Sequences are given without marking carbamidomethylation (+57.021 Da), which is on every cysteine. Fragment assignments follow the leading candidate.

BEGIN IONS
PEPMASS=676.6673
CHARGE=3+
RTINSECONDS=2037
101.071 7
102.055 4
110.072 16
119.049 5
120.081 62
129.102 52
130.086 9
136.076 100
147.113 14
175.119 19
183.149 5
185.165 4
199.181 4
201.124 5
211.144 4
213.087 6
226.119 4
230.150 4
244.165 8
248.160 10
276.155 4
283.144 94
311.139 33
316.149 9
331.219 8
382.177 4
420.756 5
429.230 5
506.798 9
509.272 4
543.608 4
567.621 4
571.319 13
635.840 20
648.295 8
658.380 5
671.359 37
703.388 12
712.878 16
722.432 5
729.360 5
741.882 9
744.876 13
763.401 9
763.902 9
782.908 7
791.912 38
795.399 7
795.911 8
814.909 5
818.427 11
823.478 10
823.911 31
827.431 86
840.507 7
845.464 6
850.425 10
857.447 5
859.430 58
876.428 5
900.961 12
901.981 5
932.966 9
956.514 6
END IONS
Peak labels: 102.055 = E immonium; 120.081 = F immonium; 136.076 = Y immonium; 175.119 = y1; 283.144 = a2; 311.139 = b2; 331.219 = y2; 382.177 = b3; 420.756 = y7++; 506.798 = y9++; 571.319 = y10++; 635.840 = y11++; 671.359 = y12++; 712.878 = y13-CH4SO++; 744.876 = y13++; 763.401 = y14-CH4SO++; 763.902 = y14-CH4SO++ isotope; 791.912 = y15-CH4SO++; 795.399 = y14++; 814.909 = y15-H2O++; 823.478 = y7-NH3; 823.911 = y15++; 827.431 = y16-CH4SO++; 840.507 = y7; 850.425 = y16-H2O++; 859.430 = y16++; 900.961 = y17-CH4SO++; 932.966 = y17++
Top candidate: YFAGTM[Oxidation]AEETAPAVLERR - firm
Modified residues: oxidation on M6
Formula: C88H138N24O29S
Mass error: +0.9 ppm
Cleavages seen: 12 of 17
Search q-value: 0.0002
Precursor neutral mass: 2026.980 Da
Residues whose order the peaks leave open: T10-A11, P12-E16

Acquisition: The enzyme used for digestion was trypsin. These spectra were measured on Q Exactive HF-X.